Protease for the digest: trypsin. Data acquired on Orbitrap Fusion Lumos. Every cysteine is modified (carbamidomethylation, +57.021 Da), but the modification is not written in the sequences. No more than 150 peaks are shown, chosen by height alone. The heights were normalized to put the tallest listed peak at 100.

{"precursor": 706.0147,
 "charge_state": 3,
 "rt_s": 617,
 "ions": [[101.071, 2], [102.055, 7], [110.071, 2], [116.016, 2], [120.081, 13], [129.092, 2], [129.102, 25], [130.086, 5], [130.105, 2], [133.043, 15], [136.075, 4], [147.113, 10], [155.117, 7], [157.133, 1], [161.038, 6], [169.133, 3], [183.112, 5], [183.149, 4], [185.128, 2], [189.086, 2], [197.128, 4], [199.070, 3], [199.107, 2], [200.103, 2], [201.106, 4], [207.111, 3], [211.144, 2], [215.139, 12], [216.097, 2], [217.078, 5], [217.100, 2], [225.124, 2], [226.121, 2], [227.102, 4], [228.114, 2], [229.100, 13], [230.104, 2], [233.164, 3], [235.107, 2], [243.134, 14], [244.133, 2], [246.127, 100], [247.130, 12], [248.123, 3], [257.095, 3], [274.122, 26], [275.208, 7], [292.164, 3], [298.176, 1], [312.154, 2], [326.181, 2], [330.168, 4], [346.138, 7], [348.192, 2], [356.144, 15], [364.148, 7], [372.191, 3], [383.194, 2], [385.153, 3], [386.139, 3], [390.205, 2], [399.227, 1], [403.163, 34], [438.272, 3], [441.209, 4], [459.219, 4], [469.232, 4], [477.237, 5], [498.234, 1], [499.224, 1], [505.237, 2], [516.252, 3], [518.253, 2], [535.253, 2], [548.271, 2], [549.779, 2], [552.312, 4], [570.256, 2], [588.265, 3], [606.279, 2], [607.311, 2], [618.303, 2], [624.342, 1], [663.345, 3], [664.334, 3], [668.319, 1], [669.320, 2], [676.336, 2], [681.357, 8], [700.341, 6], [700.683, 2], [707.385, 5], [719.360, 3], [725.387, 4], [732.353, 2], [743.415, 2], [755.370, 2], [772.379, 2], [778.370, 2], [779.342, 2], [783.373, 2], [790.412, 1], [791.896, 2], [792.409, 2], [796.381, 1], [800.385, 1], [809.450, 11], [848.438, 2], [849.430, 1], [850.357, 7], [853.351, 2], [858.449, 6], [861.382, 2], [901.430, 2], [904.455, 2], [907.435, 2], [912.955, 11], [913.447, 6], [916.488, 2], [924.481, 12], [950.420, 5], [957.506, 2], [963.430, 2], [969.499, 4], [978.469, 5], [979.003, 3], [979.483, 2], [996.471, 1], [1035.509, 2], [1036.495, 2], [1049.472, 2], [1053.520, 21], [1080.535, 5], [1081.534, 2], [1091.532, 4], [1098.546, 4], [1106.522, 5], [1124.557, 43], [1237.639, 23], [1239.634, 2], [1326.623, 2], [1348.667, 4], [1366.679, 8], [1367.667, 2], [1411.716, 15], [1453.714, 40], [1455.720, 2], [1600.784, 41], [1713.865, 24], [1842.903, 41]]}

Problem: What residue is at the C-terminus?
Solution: Residue: lysine (K).

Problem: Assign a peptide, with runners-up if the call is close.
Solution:
1. CLELFSELAEDKENYKK: secure

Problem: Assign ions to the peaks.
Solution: 102.055 -> E immonium, 120.081 -> F immonium, 129.102 -> y1-H2O, 130.086 -> y1-NH3, 130.105 -> y1-H2O 13C, 133.043 -> a1, 136.075 -> Y immonium, 147.113 -> y1, 157.133 -> int. LA-CO, 185.128 -> int. LA, 207.111 -> int. FS-CO, 215.139 -> int. LE-CO, 225.124 -> int. LE-H2O, 235.107 -> int. FS, 243.134 -> int. LE, 246.127 -> a2, 247.130 -> a2 13C, 274.122 -> b2, 275.208 -> y2, 292.164 -> int. YK, 312.154 -> int. SEL-H2O, 330.168 -> int. SEL, 346.138 -> int. FSE-H2O, 348.192 -> int. LFS, 364.148 -> int. FSE, 372.191 -> int. ELF-H2O, 385.153 -> b3-H2O, 390.205 -> int. ELF, 403.163 -> b3, 438.272 -> y3, 477.237 -> int. ELFS, 498.234 -> b4-H2O, 516.252 -> b4, 518.253 -> y8-H2O^2, 535.253 -> int. KENY, 552.312 -> y4, 663.345 -> y5-H2O, 664.334 -> y5-NH3, 681.357 -> y5, 700.341 -> precursor-NH3^3, 791.896 -> y13-H2O^2, 809.450 -> y6, 848.438 -> y14-H2O^2, 861.382 -> b7-H2O, 912.955 -> y15-H2O^2, 924.481 -> y7, 969.499 -> y16-H2O^2, 1035.509 -> y8-H2O, 1036.495 -> y8-NH3, 1053.520 -> y8, 1124.557 -> y9, 1237.639 -> y10, 1348.667 -> y11-H2O, 1366.679 -> y11, 1453.714 -> y12, 1600.784 -> y13, 1713.865 -> y14, 1842.903 -> y15

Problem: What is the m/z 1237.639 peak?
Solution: Identity of m/z 1237.639: y10 - the last 10 residues (LAEDKENYKK), charge 1+.